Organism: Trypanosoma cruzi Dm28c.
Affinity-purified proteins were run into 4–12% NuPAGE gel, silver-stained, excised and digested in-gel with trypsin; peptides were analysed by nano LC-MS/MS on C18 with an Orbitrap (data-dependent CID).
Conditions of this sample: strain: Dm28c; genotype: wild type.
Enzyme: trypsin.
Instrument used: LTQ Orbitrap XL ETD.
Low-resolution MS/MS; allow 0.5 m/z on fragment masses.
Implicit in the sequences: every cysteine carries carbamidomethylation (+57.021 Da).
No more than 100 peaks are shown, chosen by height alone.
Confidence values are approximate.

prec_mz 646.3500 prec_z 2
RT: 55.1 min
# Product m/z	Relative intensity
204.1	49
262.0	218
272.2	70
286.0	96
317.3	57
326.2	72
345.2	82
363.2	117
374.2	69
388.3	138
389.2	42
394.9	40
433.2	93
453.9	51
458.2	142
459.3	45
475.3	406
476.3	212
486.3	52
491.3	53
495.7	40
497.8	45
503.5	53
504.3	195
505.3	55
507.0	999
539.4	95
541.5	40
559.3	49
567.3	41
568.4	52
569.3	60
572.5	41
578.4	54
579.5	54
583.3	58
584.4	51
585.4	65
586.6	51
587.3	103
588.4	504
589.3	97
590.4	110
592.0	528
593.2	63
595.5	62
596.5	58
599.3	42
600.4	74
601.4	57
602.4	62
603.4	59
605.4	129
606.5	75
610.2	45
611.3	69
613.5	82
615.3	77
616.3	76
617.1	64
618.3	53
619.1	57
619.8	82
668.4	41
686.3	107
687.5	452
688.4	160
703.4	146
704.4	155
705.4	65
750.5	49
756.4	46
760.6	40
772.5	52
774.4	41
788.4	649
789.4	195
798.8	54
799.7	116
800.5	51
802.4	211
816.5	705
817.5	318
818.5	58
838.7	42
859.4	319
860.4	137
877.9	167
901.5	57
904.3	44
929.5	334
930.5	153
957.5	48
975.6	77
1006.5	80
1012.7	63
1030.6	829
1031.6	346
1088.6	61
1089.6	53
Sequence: TCTLEVISALGK, 99%
Elemental formula: C55H98N14O19S; Calculated mass: 1290.6853 Da; Share of listed intensity explained: 45%; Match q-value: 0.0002; Source protein: Methylthioadenosine phosphorylase (TCDM_08804, V5D7F9); Species: Trypanosoma cruzi; Order not shown by the fragments: T1-C2, G11-K12
Fragment assignments: 204.1 = y2 | 262.0 = b2 | 317.3 = y3 | 345.2 = b3-H2O | 363.2 = b3 | 388.3 = y4 | 389.2 = y4 isotope | 458.2 = b4-H2O | 459.3 = b4-H2O isotope | 475.3 = y5 | 476.3 = b4 | 587.3 = b5-H2O | 588.4 = y6 | 589.3 = y6 isotope | 605.4 = b5 | 686.3 = b6-H2O | 687.5 = y7 | 688.4 = y7 isotope | 704.4 = b6 | 705.4 = b6 isotope | 816.5 = y8 | 929.5 = y9 | 930.5 = y9 isotope | 957.5 = b9-H2O | 975.6 = b9 | 1012.7 = y10-H2O | 1030.6 = y10 | 1031.6 = y10 isotope | 1088.6 = b10 | 1089.6 = b10 isotope